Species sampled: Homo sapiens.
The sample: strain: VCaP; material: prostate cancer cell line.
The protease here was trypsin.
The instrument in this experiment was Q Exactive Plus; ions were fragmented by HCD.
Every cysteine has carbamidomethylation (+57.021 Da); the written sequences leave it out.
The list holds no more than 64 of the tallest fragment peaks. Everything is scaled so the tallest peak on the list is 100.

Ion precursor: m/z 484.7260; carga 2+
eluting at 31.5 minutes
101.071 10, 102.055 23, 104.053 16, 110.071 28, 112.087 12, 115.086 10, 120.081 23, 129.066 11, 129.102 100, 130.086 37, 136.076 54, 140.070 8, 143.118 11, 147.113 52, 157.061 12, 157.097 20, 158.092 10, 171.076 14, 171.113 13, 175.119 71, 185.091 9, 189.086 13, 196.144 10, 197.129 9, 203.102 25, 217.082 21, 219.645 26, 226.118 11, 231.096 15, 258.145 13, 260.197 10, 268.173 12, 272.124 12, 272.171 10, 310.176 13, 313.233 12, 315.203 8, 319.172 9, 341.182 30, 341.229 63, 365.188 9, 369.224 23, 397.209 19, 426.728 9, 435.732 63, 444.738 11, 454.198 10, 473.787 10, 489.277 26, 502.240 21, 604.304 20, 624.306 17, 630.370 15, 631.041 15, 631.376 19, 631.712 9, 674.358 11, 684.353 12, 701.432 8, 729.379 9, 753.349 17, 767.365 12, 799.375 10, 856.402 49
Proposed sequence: TEMEIAM(ox)K [likely]; alternatively TEM(ox)EIAMK [long shot]
Localization is not certain.
Taxon: Homo sapiens | Measured neutral mass: 967.437 Da
Peak assignments, assuming the first:
ion	m/z
y1	147.113
y3	365.188
b2	231.096
y1-18	129.102
y1-17	130.086
y6-64	674.358
a2	203.102
immonium E	102.055
immonium M	104.053
Probably co-isolated: SDYDGIGSR (2+, m/z 485.22): y1 175.119, y3 319.172, y5 489.277, y6 604.304, y7 767.365